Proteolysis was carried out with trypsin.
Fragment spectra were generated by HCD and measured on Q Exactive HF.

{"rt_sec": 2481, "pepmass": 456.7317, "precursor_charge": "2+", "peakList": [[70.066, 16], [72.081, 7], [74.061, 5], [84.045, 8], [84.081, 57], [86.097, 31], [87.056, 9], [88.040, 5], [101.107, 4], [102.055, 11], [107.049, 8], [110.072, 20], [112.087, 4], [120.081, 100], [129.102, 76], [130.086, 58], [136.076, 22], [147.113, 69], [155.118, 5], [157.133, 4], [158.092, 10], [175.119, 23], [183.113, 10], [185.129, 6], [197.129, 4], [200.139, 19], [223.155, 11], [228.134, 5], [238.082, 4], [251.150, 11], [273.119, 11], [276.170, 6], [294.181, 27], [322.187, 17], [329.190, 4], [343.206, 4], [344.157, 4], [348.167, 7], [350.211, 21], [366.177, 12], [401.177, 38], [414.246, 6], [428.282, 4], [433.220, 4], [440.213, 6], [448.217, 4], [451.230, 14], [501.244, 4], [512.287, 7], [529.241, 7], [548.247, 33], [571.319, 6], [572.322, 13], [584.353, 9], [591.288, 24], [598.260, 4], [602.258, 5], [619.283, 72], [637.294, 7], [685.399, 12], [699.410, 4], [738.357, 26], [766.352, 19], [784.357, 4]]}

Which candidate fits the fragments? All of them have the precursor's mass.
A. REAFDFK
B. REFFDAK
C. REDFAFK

REDFAFK, choice C.

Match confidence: fairly high, 95%
Interpreted peaks: immonium E-H2O (84.045), immonium K-NH3 (84.081), immonium D (88.040), immonium K (101.107), immonium E (102.055), immonium R-NH3 (112.087), immonium F (120.081), y1-H2O (129.102), y1-NH3 (130.086), y1 (147.113), y2-H2O (276.170), y2 (294.181), b3 (401.177), precursor-NH3²⁺ (448.217), y4 (512.287), b4 (548.247), a5 (591.288), b5-NH3 (602.258), b5 (619.283), a6 (738.357), b6 (766.352)
Likely interfering peptide: HIDYSNGEEFR (3+, m/z 456.20): y1 (175.119), b2 (251.150), y2 (322.187), b3 (366.177), y3 (451.230), b4 (529.241), y5 (637.294)